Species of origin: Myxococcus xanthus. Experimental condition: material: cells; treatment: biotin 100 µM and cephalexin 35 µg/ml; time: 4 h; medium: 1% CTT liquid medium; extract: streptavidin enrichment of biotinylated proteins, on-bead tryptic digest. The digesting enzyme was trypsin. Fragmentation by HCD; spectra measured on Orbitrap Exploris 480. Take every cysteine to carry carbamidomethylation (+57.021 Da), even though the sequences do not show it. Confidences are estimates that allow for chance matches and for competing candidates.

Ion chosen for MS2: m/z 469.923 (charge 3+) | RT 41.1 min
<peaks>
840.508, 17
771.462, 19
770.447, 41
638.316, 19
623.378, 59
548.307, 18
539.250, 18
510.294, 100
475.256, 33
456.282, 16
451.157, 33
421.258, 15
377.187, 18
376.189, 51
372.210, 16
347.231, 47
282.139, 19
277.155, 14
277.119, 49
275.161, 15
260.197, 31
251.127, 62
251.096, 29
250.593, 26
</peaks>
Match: FEVVYFLYSLK (confidence 99%)
Calculated mass: 1406.7486 Da
Cleavages seen: 8 of 10
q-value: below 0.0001
Source protein: NADH-quinone oxidoreductase subunit C (nuoC, A0A4Y6CT84)
Residues: 68-78
Stretches of unproven order: F1-E2, L10-K11
Fragment assignments:
<peaks>
840.508, 17 (none)
771.462, 19 (none)
770.447, 41 (y_6)
638.316, 19 (b_5)
623.378, 59 (y_5)
548.307, 18 (none)
539.250, 18 (none)
510.294, 100 (y_4)
475.256, 33 (b_4)
456.282, 16 (none)
451.157, 33 (none)
421.258, 15 (none)
377.187, 18 (none)
376.189, 51 (b_3)
372.210, 16 (none)
347.231, 47 (y_3)
282.139, 19 (none)
277.155, 14 (LY internal)
277.119, 49 (b_2)
275.161, 15 (none)
260.197, 31 (y_2)
251.127, 62 (none)
251.096, 29 (none)
250.593, 26 (none)
</peaks>